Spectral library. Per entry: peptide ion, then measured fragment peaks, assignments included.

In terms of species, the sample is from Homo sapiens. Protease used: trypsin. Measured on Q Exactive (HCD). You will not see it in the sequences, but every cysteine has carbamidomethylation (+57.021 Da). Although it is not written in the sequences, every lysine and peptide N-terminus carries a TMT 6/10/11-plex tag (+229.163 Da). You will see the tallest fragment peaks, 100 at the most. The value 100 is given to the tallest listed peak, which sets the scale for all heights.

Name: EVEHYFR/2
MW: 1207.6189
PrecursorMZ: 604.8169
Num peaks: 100
110.071 64 imm H
112.087 6 imm R-NH3
115.087 4
120.081 10 imm F
133.043 5
136.076 26 imm Y
156.077 4
156.123 4
158.092 9 y1-NH3
158.136 4
171.076 6
173.150 5
175.114 4
175.119 71 y1
178.185 23
178.192 22
186.153 6
188.159 6
212.103 5
229.130 6
230.170 64 intact tag
248.181 86
267.109 5
273.212 9
283.144 5
301.130 10
301.208 12
301.243 4
305.161 5 y2-NH3
322.188 5 y2
331.218 9 a1
333.725 9
348.167 6 internal VEH-H2O
348.698 4
359.213 13 b1
362.696 26 b4++
365.748 6
366.177 10 internal VEH
376.276 9
390.202 6
401.288 4
408.292 18
412.276 7
416.262 100
422.289 15
430.285 4 a2
444.227 7 b5++
448.276 8
458.281 9 b2
465.303 6
476.822 51
483.313 7
490.819 36
513.336 5
516.296 5
529.383 7
547.360 4
551.364 5
554.303 5
559.328 4 a3
560.348 4
564.356 5
569.268 4
572.825 4
573.335 6
574.347 4
576.008 4
576.370 5
581.317 9
581.851 8
587.326 48 b3
589.833 39
595.845 9
622.311 18 y4
657.381 6
659.451 4
666.443 11
696.346 4
696.390 10 a4
702.492 6
724.385 29 b4
730.487 10
732.425 11
733.456 4
751.354 6 y5
758.407 5
765.513 5
775.432 18
815.581 4
843.571 9
850.424 12 y6
859.459 4 a5
887.448 4 b5
961.569 9
1020.529 10
1036.486 4
1050.503 14
1050.612 4
1051.499 21
1053.512 22
Confidence in the match: fairly confident

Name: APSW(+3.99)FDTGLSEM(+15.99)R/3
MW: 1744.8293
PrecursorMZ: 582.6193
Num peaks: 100
120.044 4
120.081 60 imm F
136.076 12
143.118 4
146.060 37
158.092 5 y1-NH3
163.087 4
173.149 4
174.055 33
175.119 18 y1
176.160 4
178.184 4
178.190 43
183.113 4
184.076 4
189.087 4
191.081 24
199.071 6
199.086 4
201.123 5
202.118 6
217.082 8
217.097 5 y3-H2O++
220.147 19
229.152 12
230.170 44 intact tag
239.175 5
241.129 5
242.658 12
256.093 5
258.156 26 y2-CH4SO
263.102 7
273.212 23 a1
275.118 26
301.207 97 b1
303.113 10
315.259 3
322.154 8 y2
329.182 4
342.109 3
342.190 5
343.255 3
352.162 3
361.688 3
375.166 4 internal PSW(+3.99)
376.276 23
387.199 7 y3-CH4SO
398.260 7 b2
402.716 8
415.705 7
418.140 4
438.267 9
451.198 7 y3
457.205 5
457.298 10 a3
463.309 15
467.282 9 b3-H2O
472.327 3
473.329 71
474.231 47 y4-CH4SO
484.308 14
485.293 47 b3
497.330 4
502.320 100
538.229 30 y4
538.320 6
551.351 14
555.349 3
587.316 18 y5-CH4SO
626.324 4
644.337 56 y6-CH4SO
651.314 9 y5
657.359 4 b4-H2O
664.435 13
673.446 9
675.368 37 b4
691.420 3
701.358 5
708.336 19 y6
727.375 6
745.385 51 y7-CH4SO
794.441 5 a5
804.425 5 b5-H2O
809.383 14 y7
812.432 3
813.377 5
822.439 3 b5
830.405 13
842.402 12
847.431 21
860.413 33 y8-CH4SO
906.404 3 y8-H2O
917.507 4
924.411 6 y8
932.522 3
937.464 14 b6
943.490 4
960.514 4
989.472 10
1007.481 14 y9-CH4SO
Confidence in the match: fairly confident